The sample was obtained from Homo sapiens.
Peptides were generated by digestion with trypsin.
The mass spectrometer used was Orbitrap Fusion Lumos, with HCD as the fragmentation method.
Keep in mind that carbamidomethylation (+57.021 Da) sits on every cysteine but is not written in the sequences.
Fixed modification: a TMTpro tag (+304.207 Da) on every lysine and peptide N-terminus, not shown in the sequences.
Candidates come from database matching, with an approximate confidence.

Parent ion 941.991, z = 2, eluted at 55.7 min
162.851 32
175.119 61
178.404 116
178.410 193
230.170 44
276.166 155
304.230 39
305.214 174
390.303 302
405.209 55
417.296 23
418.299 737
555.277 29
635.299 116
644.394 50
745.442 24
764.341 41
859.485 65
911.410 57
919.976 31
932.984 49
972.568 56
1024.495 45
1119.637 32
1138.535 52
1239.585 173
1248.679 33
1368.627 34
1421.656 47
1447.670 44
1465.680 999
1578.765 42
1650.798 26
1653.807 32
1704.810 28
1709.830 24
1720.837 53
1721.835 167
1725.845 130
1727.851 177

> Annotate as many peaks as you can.
175.119 = y1, 276.166 = y2, 305.214 = cleaved tag, 390.303 = a1, 405.209 = y3, 418.299 = b1, 555.277 = int PETNL, 635.299 = y5, 644.394 = b3, 745.442 = b4, 764.341 = y6, 859.485 = b5, 911.410 = y7, 932.984 = parent-18^2, 972.568 = b6, 1024.495 = y8, 1119.637 = b7, 1138.535 = y9, 1239.585 = y10, 1248.679 = b8, 1368.627 = y11, 1447.670 = y12-18, 1465.680 = y12

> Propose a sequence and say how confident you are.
{"LPETNLFETEETR": 0.99}

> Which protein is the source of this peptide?
Lysine--tRNA ligase (KARS1, Q15046), residues 408 to 420.